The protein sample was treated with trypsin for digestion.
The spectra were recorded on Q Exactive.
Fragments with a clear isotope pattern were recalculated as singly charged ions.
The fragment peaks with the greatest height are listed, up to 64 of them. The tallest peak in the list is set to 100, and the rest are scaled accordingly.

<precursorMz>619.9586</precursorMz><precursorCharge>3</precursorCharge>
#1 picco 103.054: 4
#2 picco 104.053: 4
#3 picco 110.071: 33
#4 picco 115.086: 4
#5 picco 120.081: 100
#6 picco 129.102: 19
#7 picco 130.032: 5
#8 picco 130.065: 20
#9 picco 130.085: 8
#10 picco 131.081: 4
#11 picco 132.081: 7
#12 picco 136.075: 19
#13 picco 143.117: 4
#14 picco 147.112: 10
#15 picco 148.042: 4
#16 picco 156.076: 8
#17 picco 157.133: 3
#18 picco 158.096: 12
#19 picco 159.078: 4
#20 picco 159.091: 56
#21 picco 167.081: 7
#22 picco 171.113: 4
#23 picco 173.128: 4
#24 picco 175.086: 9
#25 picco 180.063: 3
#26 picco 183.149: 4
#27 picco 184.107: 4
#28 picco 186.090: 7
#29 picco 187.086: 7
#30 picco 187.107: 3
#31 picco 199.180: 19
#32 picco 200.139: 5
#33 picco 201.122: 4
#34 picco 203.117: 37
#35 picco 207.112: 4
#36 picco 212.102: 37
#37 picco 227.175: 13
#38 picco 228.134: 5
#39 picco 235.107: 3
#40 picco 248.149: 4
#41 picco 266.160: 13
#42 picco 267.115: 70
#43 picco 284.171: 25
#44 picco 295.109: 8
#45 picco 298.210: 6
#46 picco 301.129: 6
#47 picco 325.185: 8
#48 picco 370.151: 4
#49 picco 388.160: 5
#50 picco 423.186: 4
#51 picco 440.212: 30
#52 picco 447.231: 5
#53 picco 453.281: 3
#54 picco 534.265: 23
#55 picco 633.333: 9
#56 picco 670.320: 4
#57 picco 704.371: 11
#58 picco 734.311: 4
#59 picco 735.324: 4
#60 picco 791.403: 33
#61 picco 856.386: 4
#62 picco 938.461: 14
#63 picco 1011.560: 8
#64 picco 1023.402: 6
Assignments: y1 = 147.112; y2 = 284.171; y3 = 447.231; y4 = 534.265; y5 = 633.333; y6 = 704.371; y7 = 791.403; y8 = 938.461; b2 = 295.109; b6 = 734.311; b14^2 = 856.386; y1-H2O = 129.102; y1-NH3 = 130.085; y2-H2O = 266.160; b6-CH4SO = 670.320; a2 = 267.115; internal SA-CO = 131.081; internal AV-CO = 143.117; internal SA = 159.078; internal AV = 171.113; internal PN-CO = 184.107; internal VS = 187.107; internal NL-CO = 200.139; internal FS-CO = 207.112; internal PN = 212.102; internal NL = 228.134; internal FS = 235.107; internal YH = 301.129; internal PNL = 325.185; internal SYH-H2O = 370.151; internal SYH = 388.160; internal PNLD = 440.212; immonium M = 104.053; immonium H = 110.071; immonium F = 120.081; immonium Y = 136.075; immonium W = 159.091
Interpretation: M[+15.9949]FPNLDWFSAVSYHK
Probability: 0.99
Next best: none close
PTMs: oxidation on M1 | Elemental formula: C88H120N20O23S | Precursor error: -0.9 ppm | Cleavages seen: 10 of 14 | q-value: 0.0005 | Stretches of unproven order: M1-F2, P3-D6